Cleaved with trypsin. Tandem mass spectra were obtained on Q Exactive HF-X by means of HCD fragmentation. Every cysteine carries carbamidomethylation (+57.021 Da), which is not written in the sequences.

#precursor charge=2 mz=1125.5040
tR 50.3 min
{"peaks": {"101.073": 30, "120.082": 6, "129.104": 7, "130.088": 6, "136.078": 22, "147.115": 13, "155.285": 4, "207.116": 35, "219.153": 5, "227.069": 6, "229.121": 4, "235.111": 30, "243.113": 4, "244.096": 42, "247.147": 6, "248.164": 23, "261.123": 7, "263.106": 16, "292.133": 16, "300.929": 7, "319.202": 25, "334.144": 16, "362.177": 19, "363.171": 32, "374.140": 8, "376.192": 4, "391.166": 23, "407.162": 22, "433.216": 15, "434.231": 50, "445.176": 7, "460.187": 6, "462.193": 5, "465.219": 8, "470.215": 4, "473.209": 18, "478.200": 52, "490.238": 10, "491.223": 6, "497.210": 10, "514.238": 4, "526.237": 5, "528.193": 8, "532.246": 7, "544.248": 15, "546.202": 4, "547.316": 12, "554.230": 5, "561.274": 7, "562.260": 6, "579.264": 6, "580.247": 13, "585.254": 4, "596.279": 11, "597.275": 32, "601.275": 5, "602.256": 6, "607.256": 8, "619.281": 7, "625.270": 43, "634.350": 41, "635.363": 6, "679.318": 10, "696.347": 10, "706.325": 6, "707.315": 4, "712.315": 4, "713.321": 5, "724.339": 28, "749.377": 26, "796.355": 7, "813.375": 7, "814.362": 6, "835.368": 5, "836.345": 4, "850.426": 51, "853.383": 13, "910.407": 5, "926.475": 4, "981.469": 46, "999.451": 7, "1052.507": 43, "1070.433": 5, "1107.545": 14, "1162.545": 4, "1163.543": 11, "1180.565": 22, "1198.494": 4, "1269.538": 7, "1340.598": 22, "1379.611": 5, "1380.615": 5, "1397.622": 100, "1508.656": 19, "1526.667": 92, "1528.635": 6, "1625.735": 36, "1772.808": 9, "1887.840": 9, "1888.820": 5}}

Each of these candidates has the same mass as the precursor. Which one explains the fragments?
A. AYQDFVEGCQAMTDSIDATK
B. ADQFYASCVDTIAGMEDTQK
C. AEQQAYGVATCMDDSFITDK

A, i.e. AYQDFVEGCQAMTDSIDATK. Match counts for b and y ions: 28 for A, 5 for B and 1 for C.

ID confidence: very high, 99%
Ions assigned: {"101.073": "imm. Q", "120.082": "imm. F", "129.104": "y_1-18", "130.088": "y_1-17", "136.078": "imm. Y", "147.115": "y_1", "207.116": "a_2", "219.153": "FV-28 internal", "229.121": "VE internal", "235.111": "b_2", "244.096": "QD internal", "247.147": "FV internal", "248.164": "y_2", "263.106": "DF internal", "292.133": "YQ internal", "319.202": "y_3", "362.177": "DFV internal", "363.171": "b_3", "376.192": "FVE internal", "391.166": "QDF internal", "407.162": "YQD internal", "433.216": "FVEG internal", "434.231": "y_4", "460.187": "b_4-18", "478.200": "b_4", "490.238": "QDFV internal", "491.223": "DFVE internal", "547.316": "y_5", "554.230": "YQDF internal", "597.275": "a_5", "607.256": "b_5-18", "625.270": "b_5", "634.350": "y_6", "696.347": "a_6", "706.325": "b_6-18", "707.315": "b_6-17", "724.339": "b_6", "749.377": "y_7", "813.375": "y_15^2", "835.368": "b_7-18", "850.426": "y_8", "853.383": "b_7", "910.407": "b_8", "981.469": "y_9", "999.451": "y_18-18^2", "1052.507": "y_10", "1070.433": "b_9", "1163.543": "y_11-17", "1180.565": "y_11", "1198.494": "b_10", "1269.538": "b_11", "1340.598": "y_12", "1379.611": "y_13-18", "1380.615": "y_13-18 13C", "1397.622": "y_13", "1508.656": "y_14-18", "1526.667": "y_14", "1625.735": "y_15", "1772.808": "y_16", "1887.840": "y_17"}